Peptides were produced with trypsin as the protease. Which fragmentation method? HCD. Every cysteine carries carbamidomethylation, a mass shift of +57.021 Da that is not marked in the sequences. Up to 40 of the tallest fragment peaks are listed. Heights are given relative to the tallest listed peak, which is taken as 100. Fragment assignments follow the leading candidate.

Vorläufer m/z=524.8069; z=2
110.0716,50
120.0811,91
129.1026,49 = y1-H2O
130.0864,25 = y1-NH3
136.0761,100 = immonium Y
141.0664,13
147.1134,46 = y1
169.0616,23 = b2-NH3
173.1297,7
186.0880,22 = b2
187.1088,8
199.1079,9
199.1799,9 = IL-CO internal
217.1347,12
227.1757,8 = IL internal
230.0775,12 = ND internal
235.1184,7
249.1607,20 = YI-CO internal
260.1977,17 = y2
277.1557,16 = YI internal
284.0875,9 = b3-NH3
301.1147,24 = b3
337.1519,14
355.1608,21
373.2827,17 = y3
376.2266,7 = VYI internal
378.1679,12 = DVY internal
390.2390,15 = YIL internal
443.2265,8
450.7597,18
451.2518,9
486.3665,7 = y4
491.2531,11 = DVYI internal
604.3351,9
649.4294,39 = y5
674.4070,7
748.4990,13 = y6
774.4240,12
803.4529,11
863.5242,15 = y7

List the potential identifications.
ANDVYILIK
Assignment confidence: 99%

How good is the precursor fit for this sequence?
The calculated value is m/z 524.8055, and the resulting error is +2.7 ppm.

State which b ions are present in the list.
b2 and b3.